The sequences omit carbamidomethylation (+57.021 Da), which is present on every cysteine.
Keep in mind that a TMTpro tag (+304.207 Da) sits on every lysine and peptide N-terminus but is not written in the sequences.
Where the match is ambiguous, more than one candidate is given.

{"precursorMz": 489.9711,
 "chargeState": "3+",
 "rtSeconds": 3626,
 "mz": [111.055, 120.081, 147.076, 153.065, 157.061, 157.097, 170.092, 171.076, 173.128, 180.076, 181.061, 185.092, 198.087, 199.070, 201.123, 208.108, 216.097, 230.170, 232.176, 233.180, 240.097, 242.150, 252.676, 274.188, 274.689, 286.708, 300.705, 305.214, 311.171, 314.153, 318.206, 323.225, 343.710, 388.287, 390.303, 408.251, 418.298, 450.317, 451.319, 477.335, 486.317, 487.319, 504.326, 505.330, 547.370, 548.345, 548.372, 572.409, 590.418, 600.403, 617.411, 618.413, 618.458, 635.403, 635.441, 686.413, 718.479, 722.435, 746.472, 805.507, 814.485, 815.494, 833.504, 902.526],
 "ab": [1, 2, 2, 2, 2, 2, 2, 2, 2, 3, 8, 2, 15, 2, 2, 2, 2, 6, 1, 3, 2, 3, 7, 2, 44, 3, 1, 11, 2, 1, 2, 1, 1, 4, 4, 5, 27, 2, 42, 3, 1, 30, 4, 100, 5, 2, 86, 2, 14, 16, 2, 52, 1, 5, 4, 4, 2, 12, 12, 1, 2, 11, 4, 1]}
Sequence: LSIQSSPK (99%)
Molecular formula: C53[13C]14H116N12[15N]4O19 | Precursor error: -2.7 ppm | Intensity explained: 84% | Backbone bonds with an ion: 7 of 7 | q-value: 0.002 | From protein: Coagulation factor XIII A chain (F13A1, P00488) | Organism: Homo sapiens | Measured neutral mass: 1466.891 Da
Fragment annotation: y1 451.319; y2 548.372; y2^2 274.689; y3 635.403; y3^2 318.206; y4 722.435; b1 418.298; b2 505.330; b3 618.413; b4 746.472; b5 833.504; b2-H2O 487.319; b3-H2O 600.403; b5-H2O 815.494; b6-H2O 902.526; a1 390.303; a2 477.335; a3 590.418; a4 718.479; a5 805.507; internal SP-CO 157.097; internal SI-CO 173.128; internal SP 185.092; internal QS-H2O 198.087; internal SI 201.123; internal QS 216.097; internal IQ 242.150; whole tag 305.214

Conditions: Sample: Homo sapiens. Enzyme used for proteolysis: trypsin. Tandem mass spectra were obtained on Orbitrap Exploris 480 by means of HCD fragmentation.